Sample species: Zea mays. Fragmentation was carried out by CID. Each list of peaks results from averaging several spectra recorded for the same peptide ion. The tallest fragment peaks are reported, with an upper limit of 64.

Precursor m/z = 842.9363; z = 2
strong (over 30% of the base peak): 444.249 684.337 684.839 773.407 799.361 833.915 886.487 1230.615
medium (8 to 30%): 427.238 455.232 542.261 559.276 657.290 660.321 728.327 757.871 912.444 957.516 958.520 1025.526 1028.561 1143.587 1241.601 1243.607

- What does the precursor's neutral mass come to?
  Take the m/z, subtract 1.00728, multiply what remains by 2, and you get 1683.858 Da.

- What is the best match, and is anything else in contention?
  GLFHSDAALLTDPATR - 99%

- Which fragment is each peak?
  m/z 444.249: y4
m/z 559.276: y5
m/z 660.321: y6
m/z 773.407: y7
m/z 886.487: y8
m/z 957.516: y9
m/z 1028.561: y10
m/z 1143.587: y11
m/z 1230.615: y12
m/z 684.337: y13 2+
m/z 757.871: y14 2+
m/z 455.232: b4
m/z 542.261: b5
m/z 657.290: b6
m/z 728.327: b7
m/z 799.361: b8
m/z 912.444: b9
m/z 1025.526: b10
m/z 1241.601: b12
m/z 427.238: a4
m/z 833.915: prec-H2O 2+
m/z 684.839: y13 2+ isotope
m/z 958.520: y9 isotope

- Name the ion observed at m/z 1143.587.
  Ion y11 is the peak at m/z 1143.587: the last 11 residues (DAALLTDPATR), charge 1+.

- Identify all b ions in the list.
  b4, b5, b6, b7, b8, b9, b10 and b12.

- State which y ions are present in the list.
  y4, y5, y6, y7, y8, y9, y10, y11, y12, y13 and y14.